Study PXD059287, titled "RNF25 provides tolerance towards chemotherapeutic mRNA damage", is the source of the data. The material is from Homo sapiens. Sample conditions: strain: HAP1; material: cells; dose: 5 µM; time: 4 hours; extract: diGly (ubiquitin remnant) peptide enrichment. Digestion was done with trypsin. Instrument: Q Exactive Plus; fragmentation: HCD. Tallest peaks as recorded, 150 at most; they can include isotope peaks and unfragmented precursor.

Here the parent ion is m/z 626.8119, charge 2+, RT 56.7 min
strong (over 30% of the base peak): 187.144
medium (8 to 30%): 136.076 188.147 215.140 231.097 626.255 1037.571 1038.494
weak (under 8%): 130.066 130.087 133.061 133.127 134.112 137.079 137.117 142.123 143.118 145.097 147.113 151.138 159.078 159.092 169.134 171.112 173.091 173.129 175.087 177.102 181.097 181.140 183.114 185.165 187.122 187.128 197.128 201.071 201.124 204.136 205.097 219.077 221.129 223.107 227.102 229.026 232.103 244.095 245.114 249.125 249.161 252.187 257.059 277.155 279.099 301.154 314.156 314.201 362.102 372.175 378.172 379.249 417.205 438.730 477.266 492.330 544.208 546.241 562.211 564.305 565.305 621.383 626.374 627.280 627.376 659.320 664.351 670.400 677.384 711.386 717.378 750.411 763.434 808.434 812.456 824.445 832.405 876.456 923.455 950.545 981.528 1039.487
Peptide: TLDDMISYYK(+4)
Estimated confidence: high, 99%
PTMs: a SILAC label on K10
Elemental formula: C56H81[2H]4N11O19S
Monoisotopic mass: 1251.5995 Da
Bond coverage: 8 of 9
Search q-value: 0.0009
From protein: Coiled-coil domain-containing protein 174 (CCDC174, Q6PII3)
Organism: Homo sapiens
Order taken from the database: T1-L2
Peak annotations:
151.138	y1
314.201	y2
477.266	y3
564.305	y4
677.384	y5
808.434	y6
923.455	y7
1038.494	y8
215.140	b2
133.127	y1-18
134.112	y1-17
197.128	b2-18
187.144	a2
173.129	IS-28 internal
183.114	IS-18 internal
201.124	IS internal
362.102	DDM internal
136.076	Imm-Y
137.079	Imm-Y 13C
188.147	a2 13C
565.305	y4 13C